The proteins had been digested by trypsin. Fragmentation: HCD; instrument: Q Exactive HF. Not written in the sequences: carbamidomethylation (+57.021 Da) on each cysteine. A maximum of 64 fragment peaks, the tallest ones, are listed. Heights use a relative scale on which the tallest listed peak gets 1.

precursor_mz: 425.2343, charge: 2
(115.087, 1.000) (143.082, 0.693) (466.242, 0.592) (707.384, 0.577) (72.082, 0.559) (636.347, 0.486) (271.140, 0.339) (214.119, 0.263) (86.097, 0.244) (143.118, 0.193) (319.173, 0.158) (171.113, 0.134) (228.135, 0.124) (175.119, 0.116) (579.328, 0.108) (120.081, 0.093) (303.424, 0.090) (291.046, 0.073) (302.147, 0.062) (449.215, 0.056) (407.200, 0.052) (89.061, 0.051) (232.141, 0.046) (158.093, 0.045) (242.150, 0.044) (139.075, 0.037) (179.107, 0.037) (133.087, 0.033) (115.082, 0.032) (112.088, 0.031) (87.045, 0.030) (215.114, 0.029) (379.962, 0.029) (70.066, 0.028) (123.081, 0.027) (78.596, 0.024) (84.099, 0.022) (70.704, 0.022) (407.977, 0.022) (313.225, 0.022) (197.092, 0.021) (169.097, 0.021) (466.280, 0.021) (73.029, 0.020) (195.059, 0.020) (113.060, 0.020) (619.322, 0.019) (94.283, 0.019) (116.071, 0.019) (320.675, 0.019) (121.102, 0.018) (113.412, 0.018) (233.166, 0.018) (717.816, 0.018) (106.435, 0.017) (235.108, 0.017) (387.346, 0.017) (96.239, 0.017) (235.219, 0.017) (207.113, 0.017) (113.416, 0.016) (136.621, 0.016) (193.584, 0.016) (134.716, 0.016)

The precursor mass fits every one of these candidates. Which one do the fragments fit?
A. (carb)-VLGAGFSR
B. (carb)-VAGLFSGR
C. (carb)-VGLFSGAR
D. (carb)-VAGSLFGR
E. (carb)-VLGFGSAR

Answer: B ((carb)-VAGLFSGR).

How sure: probable
Matched peaks:
y1: 175.119
y2: 232.141
y3: 319.173
y4: 466.242
y5: 579.328
y6: 636.347
y7: 707.384
b1: 143.082
b2: 214.119
b3: 271.140
y1-NH3: 158.093
y2-NH3: 215.114
y3-NH3: 302.147
y4-NH3: 449.215
y6-NH3: 619.322
a1: 115.087
int GL-CO: 143.118
int GL: 171.113
int FS-CO: 207.113
int FS: 235.108
int AGL: 242.150
immonium V: 72.082
immonium L/I: 86.097
immonium R-NH3: 112.088
immonium F: 120.081